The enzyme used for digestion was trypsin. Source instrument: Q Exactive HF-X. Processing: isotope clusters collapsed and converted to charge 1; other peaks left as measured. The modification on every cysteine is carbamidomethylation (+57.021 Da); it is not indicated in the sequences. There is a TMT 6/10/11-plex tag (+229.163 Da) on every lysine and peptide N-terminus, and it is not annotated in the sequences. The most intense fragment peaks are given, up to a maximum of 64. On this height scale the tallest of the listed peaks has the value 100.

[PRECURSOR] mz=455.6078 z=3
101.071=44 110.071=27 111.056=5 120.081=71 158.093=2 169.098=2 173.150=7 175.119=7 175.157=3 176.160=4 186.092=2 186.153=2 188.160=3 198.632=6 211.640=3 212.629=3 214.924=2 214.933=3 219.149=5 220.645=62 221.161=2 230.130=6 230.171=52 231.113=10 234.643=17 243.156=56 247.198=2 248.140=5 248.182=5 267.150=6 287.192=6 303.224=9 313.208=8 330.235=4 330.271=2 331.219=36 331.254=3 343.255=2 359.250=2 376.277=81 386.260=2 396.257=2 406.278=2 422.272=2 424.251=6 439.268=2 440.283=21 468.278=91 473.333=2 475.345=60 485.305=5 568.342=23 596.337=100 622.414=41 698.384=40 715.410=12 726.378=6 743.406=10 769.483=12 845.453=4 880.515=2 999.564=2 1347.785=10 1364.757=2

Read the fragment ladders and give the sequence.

With a charge of 3+, the precursor at m/z 455.6078 amounts to 1363.802 Da as a neutral molecule.

Series: y; read from: C-terminus; start: water plus a proton (19.018):
y1 376.277: +357.259 = K(+229.16)
y2 475.345: +99.068 = V
y3 622.414: +147.069 = F
y4 769.483: +147.069 = F
MH+ - last y ion: 595.33 = a gap of unknown composition

Starting from a proton (1.007), the b series reads from the N-terminus:
b1 331.219: +330.212 = T with the terminal +229.16
b2 468.278: +137.059 = H
b3 596.337: +128.059 = Q
b4 743.406: +147.069 = F
Mass difference, last b ion to MH+ minus H2O: 603.39 = a gap of unknown composition

This spectrum was matched to THQFFVK, which has a computed mass of 1363.802 Da.

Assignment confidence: 99%
Marked peaks: 376.28 is y_1; 475.35 is y_2; 622.41 is y_3; 769.48 is y_4; 331.22 is b_1; 468.28 is b_2; 234.64 is b_2^2; 596.34 is b_3; 743.41 is b_4; 359.25 is y_1-17; 880.52 is y_5-17; 726.38 is b_4-17; 303.22 is a_1; 440.28 is a_2; 568.34 is a_3; 715.41 is a_4; 101.07 is Q immonium; 110.07 is H immonium; 120.08 is F immonium; 230.17 is intact tag